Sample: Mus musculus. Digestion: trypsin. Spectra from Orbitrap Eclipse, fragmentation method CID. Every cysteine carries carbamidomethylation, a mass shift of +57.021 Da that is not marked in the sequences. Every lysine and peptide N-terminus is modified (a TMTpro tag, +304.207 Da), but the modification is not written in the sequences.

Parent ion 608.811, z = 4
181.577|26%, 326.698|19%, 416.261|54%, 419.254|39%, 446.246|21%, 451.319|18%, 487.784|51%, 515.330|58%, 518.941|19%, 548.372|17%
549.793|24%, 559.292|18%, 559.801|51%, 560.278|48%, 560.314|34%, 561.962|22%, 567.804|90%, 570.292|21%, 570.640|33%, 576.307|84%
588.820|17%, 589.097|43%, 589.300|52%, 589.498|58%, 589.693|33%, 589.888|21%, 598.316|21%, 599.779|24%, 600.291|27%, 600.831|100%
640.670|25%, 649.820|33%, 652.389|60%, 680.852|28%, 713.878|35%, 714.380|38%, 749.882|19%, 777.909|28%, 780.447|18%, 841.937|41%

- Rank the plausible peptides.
  #1 GRHLS(+79.97)HPEPEQQHVIQR (0.99)

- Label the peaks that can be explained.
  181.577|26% unknown, 326.698|19% y_5++, 416.261|54% y_3, 419.254|39% b_5-H3PO4++, 446.246|21% y_7-NH3++, 451.319|18% unknown, 487.784|51% b_6-H3PO4++, 515.330|58% y_4, 518.941|19% unknown, 548.372|17% unknown
549.793|24% unknown, 559.292|18% y_9-NH3++, 559.801|51% unknown, 560.278|48% unknown, 560.314|34% unknown, 561.962|22% unknown, 567.804|90% y_9++, 570.292|21% unknown, 570.640|33% unknown, 576.307|84% unknown
588.820|17% unknown, 589.097|43% unknown, 589.300|52% unknown, 589.498|58% unknown, 589.693|33% unknown, 589.888|21% unknown, 598.316|21% unknown, 599.779|24% unknown, 600.291|27% unknown, 600.831|100% b_8-H3PO4++
640.670|25% unknown, 649.820|33% b_8++, 652.389|60% y_5, 680.852|28% y_11++, 713.878|35% b_10-H3PO4++, 714.380|38% b_10-H3PO4++ iso1, 749.882|19% unknown, 777.909|28% b_11-H3PO4++, 780.447|18% y_6, 841.937|41% b_12-H3PO4++

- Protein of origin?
  Apoptotic chromatin condensation inducer in the nucleus (Acin1, Q9JIX8), residues 706 to 722.